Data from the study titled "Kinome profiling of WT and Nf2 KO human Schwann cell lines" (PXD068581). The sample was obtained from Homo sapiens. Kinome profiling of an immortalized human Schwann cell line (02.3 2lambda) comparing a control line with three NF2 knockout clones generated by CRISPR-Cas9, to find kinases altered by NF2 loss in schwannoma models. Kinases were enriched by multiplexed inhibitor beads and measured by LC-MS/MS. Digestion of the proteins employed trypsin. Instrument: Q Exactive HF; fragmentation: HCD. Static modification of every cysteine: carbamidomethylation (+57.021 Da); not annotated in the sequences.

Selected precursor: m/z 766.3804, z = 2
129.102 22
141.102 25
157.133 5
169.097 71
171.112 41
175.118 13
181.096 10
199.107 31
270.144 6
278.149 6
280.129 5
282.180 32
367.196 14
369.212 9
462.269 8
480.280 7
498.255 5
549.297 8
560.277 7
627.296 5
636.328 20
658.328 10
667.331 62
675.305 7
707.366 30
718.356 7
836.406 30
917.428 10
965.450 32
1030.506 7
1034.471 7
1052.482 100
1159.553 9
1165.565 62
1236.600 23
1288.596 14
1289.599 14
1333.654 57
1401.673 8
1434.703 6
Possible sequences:
  PTPALSEEASSSSIR	very strong, 99%
PTMs: none | Elemental formula: C63H106N18O26 | Intensity explained: 86% | Cleavages seen: 12 of 14 | Protein match: MICOS complex subunit MIC60 (IMMT, Q16891) | Position in protein: 181-195 | Order not shown by the fragments: S12-I14
Fragment assignments: 141.102 -> int. PA-28; 169.097 -> int. PA; 171.112 -> a2; 175.118 -> y1; 181.096 -> b2-18; 199.107 -> b2; 270.144 -> int. TPA; 278.149 -> b3-18; 282.180 -> int. PAL; 367.196 -> b4; 369.212 -> int. PALS; 462.269 -> y4; 480.280 -> b5; 498.255 -> int. PALSE; 549.297 -> y5; 627.296 -> int. PALSEE; 636.328 -> y6; 658.328 -> y13-18(2+); 667.331 -> y13(2+); 707.366 -> y7; 836.406 -> y8; 965.450 -> y9; 1034.471 -> y10-18; 1052.482 -> y10; 1165.565 -> y11; 1236.600 -> y12; 1333.654 -> y13; 1434.703 -> y14